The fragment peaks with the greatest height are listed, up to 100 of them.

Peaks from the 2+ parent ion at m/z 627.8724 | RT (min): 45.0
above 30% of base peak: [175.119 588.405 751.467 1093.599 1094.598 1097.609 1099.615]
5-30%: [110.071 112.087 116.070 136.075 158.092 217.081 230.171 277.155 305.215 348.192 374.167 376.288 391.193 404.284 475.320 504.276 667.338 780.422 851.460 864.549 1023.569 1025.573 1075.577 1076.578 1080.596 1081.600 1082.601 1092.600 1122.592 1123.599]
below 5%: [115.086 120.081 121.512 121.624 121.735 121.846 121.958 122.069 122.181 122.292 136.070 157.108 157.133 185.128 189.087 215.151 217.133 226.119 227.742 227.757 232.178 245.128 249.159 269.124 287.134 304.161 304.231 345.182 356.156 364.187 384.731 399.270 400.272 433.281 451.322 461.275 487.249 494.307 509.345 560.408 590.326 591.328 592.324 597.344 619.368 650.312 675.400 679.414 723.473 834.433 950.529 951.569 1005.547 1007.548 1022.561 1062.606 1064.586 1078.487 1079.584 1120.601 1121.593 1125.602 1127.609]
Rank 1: [+304.2071]-VAIYLSER 0.99
Modified residues: a TMTpro tag on the N-terminus | Formula: C51[13C]7H96N12[15N]2O16 | Calculated monoisotopic mass: 1253.7304 Da | Precursor error: -0.1 ppm | Intensity explained: 38% | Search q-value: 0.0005 | Organism: Homo sapiens
Marked peaks: 175.119 (y1); 588.405 (b3); 751.467 (b4); 475.320 (b2); 136.075 (immonium Y); 851.460 (y7); 404.284 (b1); 305.215 (tag ion); 348.192 (internal AIY); 376.288 (a1); 374.167 (y3-NH3); 158.092 (y1-NH3); 504.276 (y4); 667.338 (y5); 112.087 (immonium R-NH3); 780.422 (y6); 864.549 (b5); 391.193 (y3); 723.473 (a4); 304.161 (y2); 560.408 (a3); 650.312 (y5-NH3); 287.134 (y2-NH3); 487.249 (y4-NH3); 157.108 (y1-H2O); 1062.606 (b7-H2O); 364.187 (internal YLS); 461.275 (internal AIYL); 834.433 (y7-NH3); 951.569 (b6)

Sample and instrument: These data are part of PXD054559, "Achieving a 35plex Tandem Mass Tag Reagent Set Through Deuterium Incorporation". The sample was sourced from Homo sapiens. Protease: trypsin. Ions fragmented via HCD.